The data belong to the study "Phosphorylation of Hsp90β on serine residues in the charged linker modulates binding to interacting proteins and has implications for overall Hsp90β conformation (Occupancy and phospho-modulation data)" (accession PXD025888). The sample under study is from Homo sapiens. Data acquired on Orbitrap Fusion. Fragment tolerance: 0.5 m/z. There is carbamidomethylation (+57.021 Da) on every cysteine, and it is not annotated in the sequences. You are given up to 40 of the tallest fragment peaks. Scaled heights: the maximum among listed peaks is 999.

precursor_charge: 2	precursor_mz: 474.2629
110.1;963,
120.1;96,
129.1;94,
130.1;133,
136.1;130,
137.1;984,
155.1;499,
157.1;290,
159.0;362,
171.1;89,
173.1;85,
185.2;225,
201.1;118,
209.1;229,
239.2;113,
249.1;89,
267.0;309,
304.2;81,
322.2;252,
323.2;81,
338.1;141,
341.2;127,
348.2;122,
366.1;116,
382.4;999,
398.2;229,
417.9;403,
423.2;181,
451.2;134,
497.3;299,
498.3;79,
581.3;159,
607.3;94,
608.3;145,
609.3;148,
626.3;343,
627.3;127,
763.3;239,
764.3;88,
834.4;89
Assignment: LAHEVGWK(+8.01) [near certain]
Calculated monoisotopic mass: 946.5116 Da | Error: -0.4 ppm | Matched intensity: 79% | From protein: Large ribosomal subunit protein uL13 (RPL13A, P40429) | Taxon: Homo sapiens | Residues the ladder does not order: none
Labelled peaks: y1 at 155.1 | y2 at 341.2 | y3 at 398.2 | y4 at 497.3 | y4(2+) at 249.1 | y5 at 626.3 | y6 at 763.3 | y6(2+) at 382.4 | y7 at 834.4 | y7(2+) at 417.9 | b2 at 185.2 | b3 at 322.2 | b4 at 451.2 | b6 at 607.3 | y1-H2O at 137.1 | y5-H2O at 608.3 | y5-NH3 at 609.3 | b3-H2O at 304.2 | a2 at 157.1 | a4 at 423.2 | imm(H) at 110.1 | imm(W) at 159.0 | y4 iso1 at 498.3 | y5 iso1 at 627.3 | y6 iso1 at 764.3